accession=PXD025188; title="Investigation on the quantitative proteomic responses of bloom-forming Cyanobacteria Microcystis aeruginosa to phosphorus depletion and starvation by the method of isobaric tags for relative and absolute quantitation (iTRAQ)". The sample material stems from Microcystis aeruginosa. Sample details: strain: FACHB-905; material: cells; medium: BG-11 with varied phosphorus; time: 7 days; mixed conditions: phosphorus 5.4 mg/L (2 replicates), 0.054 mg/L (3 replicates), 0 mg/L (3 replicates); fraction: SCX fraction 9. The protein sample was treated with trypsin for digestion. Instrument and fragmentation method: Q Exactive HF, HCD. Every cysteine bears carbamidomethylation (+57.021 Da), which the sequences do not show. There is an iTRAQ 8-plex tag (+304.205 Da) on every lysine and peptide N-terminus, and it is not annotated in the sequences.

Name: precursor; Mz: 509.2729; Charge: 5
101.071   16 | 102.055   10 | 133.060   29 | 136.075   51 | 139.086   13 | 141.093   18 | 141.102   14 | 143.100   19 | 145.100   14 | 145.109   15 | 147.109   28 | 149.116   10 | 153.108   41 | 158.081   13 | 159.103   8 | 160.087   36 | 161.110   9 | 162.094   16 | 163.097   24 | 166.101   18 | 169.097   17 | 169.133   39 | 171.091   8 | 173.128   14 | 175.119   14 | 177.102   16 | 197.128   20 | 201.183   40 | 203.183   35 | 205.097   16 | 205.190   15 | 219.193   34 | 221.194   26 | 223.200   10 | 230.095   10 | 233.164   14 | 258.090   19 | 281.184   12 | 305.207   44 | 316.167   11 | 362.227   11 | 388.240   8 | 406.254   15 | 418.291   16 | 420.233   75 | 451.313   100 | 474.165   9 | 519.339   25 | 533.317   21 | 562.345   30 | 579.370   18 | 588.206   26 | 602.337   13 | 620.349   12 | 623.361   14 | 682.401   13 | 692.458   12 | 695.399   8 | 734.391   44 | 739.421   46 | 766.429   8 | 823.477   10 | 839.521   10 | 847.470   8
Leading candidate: DLSNLTPCSENPAFLQK
Conf.: almost certain
PTMs: only the fixed ones
Chemical formula: C97[13C]14H180N28[15N]2O35S
Theoretical neutral mass: 2541.3358 Da
Error: -3.0 ppm
Protein's organism: Microcystis aeruginosa
Neutral mass: 2541.328 Da
Peptide ends: one end was not made by the enzyme
Annotation: 101.071 imm. Q | 102.055 imm. E | 305.207 intact tag | 420.233 b1 | 451.313 y1 | 533.317 b2 | 562.345 y2-NH3 | 579.370 y2 | 588.206 int(PCSEN) | 602.337 b3-H2O | 620.349 b3 | 692.458 y3 | 734.391 b4 | 839.521 y4 | 847.470 b5